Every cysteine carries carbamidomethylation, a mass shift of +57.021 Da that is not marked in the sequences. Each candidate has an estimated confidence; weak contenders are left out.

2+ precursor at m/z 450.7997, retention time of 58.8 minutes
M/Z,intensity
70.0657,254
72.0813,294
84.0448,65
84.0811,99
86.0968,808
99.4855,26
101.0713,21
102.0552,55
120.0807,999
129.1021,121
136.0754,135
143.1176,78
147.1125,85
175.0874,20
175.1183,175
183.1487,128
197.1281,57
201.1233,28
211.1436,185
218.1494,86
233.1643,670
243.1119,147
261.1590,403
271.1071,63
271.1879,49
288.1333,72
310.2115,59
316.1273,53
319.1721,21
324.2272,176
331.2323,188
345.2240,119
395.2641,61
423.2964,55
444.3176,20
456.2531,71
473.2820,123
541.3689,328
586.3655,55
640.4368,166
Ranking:
1. FLVPILAK (very strong)
Molecular formula: C46H77N9O9
Intensity explained: 80%
Bonds covered: 6 of 7
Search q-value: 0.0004
Protein match: Cation/H+ exchanger transmembrane domain-containing protein (PHATRDRAFT_44889, B7FW09)
Residues: 451-458
Precursor neutral mass: 899.585 Da
Residues whose order the peaks leave open: F1-L2
Fragment matches: 120.0807 F immonium; 86.0968 L/I immonium; 233.1643 a2+; 261.1590 b2+; 541.3689 y5+; 72.0813 V immonium; 70.0657 P immonium; 331.2323 y3+; 211.1436 internal PI; 324.2272 internal PIL; 640.4368 y6+; 183.1487 internal PI-CO; 129.1021 y1-H2O+; 84.0811 K-NH3 immonium; 218.1494 y2+; 147.1125 y1+; 395.2641 internal PILA; 310.2115 internal LVP; 197.1281 internal VP; 423.2964 internal LVPI; 271.1879 y5++; 201.1233 y2-NH3+; 444.3176 y4+

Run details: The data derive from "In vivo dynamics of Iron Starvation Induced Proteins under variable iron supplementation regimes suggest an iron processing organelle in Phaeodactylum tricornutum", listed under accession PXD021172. The material is from Phaeodactylum tricornutum. The sample: material: cells. Digestion: trypsin. Acquisition was done on Q Exactive Plus.